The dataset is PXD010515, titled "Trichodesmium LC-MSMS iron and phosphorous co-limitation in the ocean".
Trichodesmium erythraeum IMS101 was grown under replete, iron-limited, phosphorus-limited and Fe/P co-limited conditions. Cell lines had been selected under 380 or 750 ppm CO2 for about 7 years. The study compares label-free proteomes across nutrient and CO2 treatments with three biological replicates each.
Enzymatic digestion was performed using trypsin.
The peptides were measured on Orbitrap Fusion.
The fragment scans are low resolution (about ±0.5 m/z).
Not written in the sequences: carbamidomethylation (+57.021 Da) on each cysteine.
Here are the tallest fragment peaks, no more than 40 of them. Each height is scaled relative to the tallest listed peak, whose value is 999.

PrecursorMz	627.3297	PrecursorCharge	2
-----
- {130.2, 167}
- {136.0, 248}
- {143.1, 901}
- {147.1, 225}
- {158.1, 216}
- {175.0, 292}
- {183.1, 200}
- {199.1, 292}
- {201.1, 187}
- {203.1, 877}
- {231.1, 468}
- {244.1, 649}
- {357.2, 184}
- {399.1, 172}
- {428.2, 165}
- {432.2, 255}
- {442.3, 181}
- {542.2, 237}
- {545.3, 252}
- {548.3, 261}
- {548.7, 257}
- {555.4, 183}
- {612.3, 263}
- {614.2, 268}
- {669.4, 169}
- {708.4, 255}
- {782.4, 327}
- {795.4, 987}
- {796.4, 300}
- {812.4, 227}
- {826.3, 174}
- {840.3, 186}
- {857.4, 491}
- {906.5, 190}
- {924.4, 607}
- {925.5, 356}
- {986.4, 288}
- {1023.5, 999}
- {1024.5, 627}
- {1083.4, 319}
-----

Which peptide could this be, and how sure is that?
MVVESYIGSLR (prob. 99%)

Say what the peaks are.
175.0 -> y1, 432.2 -> y4, 545.3 -> y5, 708.4 -> y6, 795.4 -> y7, 924.4 -> y8, 1023.5 -> y9, 231.1 -> b2, 158.1 -> y1-NH3, 357.2 -> y3-H2O, 906.5 -> y8-H2O, 203.1 -> a2, 136.0 -> immonium Y, 796.4 -> y7 iso1, 925.5 -> y8 iso1, 1024.5 -> y9 iso1